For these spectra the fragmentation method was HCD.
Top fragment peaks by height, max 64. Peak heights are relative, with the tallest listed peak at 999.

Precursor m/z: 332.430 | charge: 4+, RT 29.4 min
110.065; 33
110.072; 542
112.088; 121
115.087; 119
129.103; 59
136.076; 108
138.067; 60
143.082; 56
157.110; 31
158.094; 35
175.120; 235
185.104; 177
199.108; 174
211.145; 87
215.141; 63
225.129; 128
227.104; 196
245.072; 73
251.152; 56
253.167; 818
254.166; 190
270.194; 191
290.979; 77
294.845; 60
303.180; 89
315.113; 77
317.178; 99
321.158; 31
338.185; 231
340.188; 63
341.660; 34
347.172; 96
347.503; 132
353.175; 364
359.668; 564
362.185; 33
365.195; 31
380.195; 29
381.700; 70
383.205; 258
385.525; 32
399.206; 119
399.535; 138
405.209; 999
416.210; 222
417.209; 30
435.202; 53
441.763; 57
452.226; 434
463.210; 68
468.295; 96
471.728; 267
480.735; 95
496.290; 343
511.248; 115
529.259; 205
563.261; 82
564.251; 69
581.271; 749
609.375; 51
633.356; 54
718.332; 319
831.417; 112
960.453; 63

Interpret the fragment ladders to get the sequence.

With a charge of 4+, the precursor at m/z 332.430 amounts to 1325.691 Da as a neutral molecule.

y-ion series, C-terminus onward, starting at 19.018 (water plus a proton):
y1 175.120: +156.102 = R
y2 338.185: +163.065 = Y
y3 452.226: +114.041 = N
y4 581.271: +129.045 = E
y5 718.332: +137.061 = H
y6 831.417: +113.085 = L/I
y7 960.453: +129.036 = E
Delta mass, final y ion to intact peptide (MH+): 366.25 = residues left unassigned

Take a proton (1.007) as the start and read the b series from the N-terminus:
b2 270.194: +269.187 = a mass that would fit L/I + R
b4 496.290: +226.096 = a mass that would fit E + P
b5 609.375: +113.085 = L/I

Between the cleavages of b 270.194 and y 960.453, by the precursor mass: 97.06 = P

These steps get as far as <gap 269.187>PELHENYR, leaving the gaps open. L is written for L/I.

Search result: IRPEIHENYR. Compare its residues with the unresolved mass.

269.187 Da is IR, whose residues add up to 269.185.
Peptide mass: 1325.684 Da (calculated).

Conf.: very strong, 99%
Fragment matches: y1 (175.120); y2 (338.185); y3 (452.226); y4 (581.271); y5 (718.332); y5(2+) (359.668); y6 (831.417); y6(2+) (416.210); y7 (960.453); y7(2+) (480.735); y8(2+) (529.259); y8(3+) (353.175); y9(3+) (405.209); b2 (270.194); b4 (496.290); b5 (609.375); y1-H2O (157.110); y1-NH3 (158.094); y2-NH3 (321.158); y3-NH3 (435.202); y4-H2O (563.261); y7-H2O(2+) (471.728); b2-NH3 (253.167); a4 (468.295); int. PE-CO (199.108); int. PE (227.104); int. IH (251.152); int. PEI (340.188); int. EIH-H2O (362.185); int. RPE-H2O (365.195); int. EIH (380.195); int. RPE (383.205); imm. H (110.072); imm. R-NH3 (112.088); imm. Y (136.076)